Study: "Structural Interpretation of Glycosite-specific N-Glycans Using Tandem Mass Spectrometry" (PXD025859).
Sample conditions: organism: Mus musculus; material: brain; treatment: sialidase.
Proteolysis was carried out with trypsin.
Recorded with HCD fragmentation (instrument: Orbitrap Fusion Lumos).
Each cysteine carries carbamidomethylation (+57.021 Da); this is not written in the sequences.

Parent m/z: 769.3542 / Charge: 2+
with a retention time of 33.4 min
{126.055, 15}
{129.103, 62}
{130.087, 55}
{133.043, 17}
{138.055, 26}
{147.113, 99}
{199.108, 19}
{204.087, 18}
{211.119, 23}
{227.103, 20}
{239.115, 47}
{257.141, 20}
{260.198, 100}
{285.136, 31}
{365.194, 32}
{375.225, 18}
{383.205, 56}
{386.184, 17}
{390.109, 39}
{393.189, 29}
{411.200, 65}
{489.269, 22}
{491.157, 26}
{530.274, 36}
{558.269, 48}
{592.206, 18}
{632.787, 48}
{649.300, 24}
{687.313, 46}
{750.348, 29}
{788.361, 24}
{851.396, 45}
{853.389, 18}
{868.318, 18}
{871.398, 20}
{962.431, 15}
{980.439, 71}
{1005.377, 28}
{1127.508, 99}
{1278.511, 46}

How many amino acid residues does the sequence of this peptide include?
A total of 13 residues.

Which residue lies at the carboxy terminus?
Lysine, written K.

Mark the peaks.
[(147.113, "y1"), (260.198, "y2"), (375.225, "y3"), (489.269, "y4"), (649.300, "y5"), (750.348, "y6"), (851.396, "y7"), (980.439, "y8"), (1127.508, "y9"), (632.787, "y10²⁺"), (411.200, "b4"), (558.269, "b5"), (687.313, "b6"), (788.361, "b7"), (1278.511, "b11"), (129.103, "y1-H2O"), (130.087, "y1-NH3"), (962.431, "y8-H2O"), (393.189, "b4-H2O"), (871.398, "b8-H2O"), (383.205, "a4"), (530.274, "a5"), (211.119, "internal-TH-CO"), (239.115, "internal-TH"), (257.141, "internal-HF-CO"), (285.136, "internal-HF"), (386.184, "internal-THF"), (390.109, "internal-CND"), (491.157, "internal-TCND"), (133.043, "immonium C(cam)")]

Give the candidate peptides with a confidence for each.
ATTHFETTCNDIK [0.99]

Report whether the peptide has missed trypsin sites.
No, none.